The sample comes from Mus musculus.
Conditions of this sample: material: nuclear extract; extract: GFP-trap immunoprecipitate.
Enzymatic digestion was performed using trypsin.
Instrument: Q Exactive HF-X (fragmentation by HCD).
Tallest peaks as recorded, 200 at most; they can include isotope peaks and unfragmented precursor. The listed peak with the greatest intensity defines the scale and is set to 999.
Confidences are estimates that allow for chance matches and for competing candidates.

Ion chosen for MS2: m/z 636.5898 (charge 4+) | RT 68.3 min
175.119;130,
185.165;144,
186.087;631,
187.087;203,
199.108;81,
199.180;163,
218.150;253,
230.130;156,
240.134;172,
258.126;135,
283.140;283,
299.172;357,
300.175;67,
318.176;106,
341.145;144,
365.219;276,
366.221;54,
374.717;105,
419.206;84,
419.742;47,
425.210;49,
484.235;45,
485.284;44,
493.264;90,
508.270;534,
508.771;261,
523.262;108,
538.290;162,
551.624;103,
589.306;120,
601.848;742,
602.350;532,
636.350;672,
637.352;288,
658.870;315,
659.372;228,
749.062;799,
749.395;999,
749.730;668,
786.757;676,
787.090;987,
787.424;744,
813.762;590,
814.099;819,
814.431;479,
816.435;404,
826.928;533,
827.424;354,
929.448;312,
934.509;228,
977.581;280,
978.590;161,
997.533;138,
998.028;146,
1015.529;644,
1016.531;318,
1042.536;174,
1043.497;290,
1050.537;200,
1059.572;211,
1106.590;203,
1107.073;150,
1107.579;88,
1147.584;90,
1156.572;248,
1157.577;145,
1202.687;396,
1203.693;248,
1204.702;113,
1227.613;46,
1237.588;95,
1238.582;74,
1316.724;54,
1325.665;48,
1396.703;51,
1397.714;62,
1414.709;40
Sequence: NALNGIRFDPENPQTLRLEFAK [90%]
Chemical formula: C113H179N33O34; Precursor mass error: +0.3 ppm; Explained intensity: 47%; Bond coverage: 7 of 21; Protein match: RNA-binding protein with multiple splicing 2 (Rbpms2, Q8VC52); Stretches of unproven order: N1-A2, N4-E11, P13-Q14, T15-E19, A21-K22
Peak identities:
186.09,b2
218.15,y2
299.17,b3
300.18,b3 13C
341.15,int(PEN)
365.22,y3
366.22,y3 13C
419.21,int(RFD)
601.85,y10++
602.35,y10++ 13C
658.87,y11++
659.37,y11++ 13C
749.06,y19+++
749.40,y19+++ 13C
749.73,y19+++ 13C2
786.76,y20+++
787.09,y20+++ 13C
787.42,y20+++ 13C2
977.58,y8
978.59,y8 13C
1202.69,y10
1203.69,y10 13C
1204.70,y10 13C2
1227.61,b11
1316.72,y11